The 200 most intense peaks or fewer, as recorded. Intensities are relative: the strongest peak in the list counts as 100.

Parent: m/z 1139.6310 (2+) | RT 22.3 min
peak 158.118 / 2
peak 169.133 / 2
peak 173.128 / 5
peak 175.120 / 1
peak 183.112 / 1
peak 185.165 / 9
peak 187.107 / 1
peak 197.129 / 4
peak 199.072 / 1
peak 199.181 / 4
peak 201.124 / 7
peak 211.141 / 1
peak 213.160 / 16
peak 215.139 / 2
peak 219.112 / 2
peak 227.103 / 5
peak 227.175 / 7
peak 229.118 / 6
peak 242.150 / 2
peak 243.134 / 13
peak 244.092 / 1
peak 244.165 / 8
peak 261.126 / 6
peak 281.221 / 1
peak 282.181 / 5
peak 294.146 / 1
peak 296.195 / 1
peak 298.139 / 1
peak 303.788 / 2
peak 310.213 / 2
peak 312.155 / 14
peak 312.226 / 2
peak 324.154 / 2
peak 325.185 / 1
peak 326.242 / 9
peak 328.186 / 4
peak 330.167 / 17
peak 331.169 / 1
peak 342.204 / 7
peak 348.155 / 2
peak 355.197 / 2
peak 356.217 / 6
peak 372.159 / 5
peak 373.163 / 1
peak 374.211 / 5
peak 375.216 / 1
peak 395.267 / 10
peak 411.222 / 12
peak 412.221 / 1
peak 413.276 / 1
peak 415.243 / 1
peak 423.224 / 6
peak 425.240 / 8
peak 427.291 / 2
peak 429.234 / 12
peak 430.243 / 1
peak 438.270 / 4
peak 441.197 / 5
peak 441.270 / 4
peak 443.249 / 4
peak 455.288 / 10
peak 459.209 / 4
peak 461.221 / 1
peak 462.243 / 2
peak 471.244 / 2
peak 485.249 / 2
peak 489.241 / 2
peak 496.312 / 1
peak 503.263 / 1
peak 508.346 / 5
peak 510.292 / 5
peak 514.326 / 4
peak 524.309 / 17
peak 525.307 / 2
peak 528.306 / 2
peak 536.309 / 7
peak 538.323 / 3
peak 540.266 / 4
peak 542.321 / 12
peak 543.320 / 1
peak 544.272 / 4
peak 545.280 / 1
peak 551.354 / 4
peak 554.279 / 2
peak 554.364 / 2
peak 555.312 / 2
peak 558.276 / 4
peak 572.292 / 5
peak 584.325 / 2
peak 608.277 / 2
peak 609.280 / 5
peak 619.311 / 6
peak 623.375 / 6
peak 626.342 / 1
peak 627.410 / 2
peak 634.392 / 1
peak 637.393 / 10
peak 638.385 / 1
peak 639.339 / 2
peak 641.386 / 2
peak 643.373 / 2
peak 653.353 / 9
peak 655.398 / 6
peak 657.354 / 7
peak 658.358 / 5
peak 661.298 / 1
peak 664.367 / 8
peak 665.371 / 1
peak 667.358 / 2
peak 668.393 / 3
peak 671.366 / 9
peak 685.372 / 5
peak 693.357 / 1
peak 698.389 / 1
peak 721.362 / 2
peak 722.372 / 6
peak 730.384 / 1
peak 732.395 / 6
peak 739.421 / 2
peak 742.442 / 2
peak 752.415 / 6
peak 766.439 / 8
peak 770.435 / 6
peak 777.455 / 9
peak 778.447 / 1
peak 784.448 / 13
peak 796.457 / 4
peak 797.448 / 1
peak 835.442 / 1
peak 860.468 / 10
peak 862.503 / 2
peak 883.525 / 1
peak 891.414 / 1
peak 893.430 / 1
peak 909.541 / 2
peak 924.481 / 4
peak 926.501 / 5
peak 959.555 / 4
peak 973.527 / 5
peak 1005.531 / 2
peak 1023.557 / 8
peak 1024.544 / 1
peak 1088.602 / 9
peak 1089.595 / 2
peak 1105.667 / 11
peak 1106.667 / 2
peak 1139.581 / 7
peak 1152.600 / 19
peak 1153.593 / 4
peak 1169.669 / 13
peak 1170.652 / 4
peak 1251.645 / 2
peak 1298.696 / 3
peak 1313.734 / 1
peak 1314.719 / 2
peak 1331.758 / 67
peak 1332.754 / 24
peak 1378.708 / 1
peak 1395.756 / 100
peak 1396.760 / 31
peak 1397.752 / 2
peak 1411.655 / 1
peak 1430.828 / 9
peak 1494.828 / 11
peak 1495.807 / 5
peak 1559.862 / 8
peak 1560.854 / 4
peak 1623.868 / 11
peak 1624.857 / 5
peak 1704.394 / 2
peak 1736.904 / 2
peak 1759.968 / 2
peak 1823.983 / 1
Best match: VILESIEVPEPVIQLM(+15.99)VEPK
P(correct): 99%
Formula: C104H176N22O32S
Monoisotopic mass: 2277.2542 Da
Mass error: -3.0 ppm
Backbone bonds with an ion: 14 of 19
Peak assignments: 244.17 = y2, 619.31 = y5, 732.40 = y6, 860.47 = y7, 973.53 = y8, 1169.67 = y10, 1298.70 = y11, 1395.76 = y12, 698.39 = y12^2, 1494.83 = y13, 1623.87 = y14, 1823.98 = y16, 213.16 = b2, 326.24 = b3, 455.29 = b4, 542.32 = b5, 655.40 = b6, 784.45 = b7, 883.53 = b8, 355.20 = y3-H2O, 555.31 = y5-CH4SO, 796.46 = y7-CH4SO, 909.54 = y8-CH4SO, 1105.67 = y10-CH4SO, 1331.76 = y12-CH4SO, 1378.71 = y12-NH3, 1430.83 = y13-CH4SO, 1559.86 = y14-CH4SO, 1024.54 = y18-H2O^2, 524.31 = b5-H2O, 637.39 = b6-H2O, 766.44 = b7-H2O, 185.17 = a2, 427.29 = a4, 514.33 = a5, 627.41 = a6, 310.21 = PVI internal, 312.16 = LES-H2O internal, 324.15 = PEP internal, 330.17 = LES internal, 342.20 = IEV internal, 356.22 = ILE internal, 423.22 = VPEP internal, 429.23 = SIEV internal, 438.27 = PVIQ internal, 443.25 = ILES internal, 459.21 = ESIE internal, 489.24 = LM(+15.99)VE internal, 536.31 = PEPVI internal, 551.35 = PVIQL internal, 664.37 = PEPVIQ internal, 331.17 = LES internal M+1, 543.32 = b5 M+1, 665.37 = PEPVIQ internal M+1, 1106.67 = y10-CH4SO M+1, 1332.75 = y12-CH4SO M+1, 1396.76 = y12 M+1, 1397.75 = y12 M+2, 1560.85 = y14-CH4SO M+1

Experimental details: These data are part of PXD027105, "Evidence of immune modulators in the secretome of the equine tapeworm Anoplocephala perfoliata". Digestion: trypsin. Which instrument? Q Exactive HF.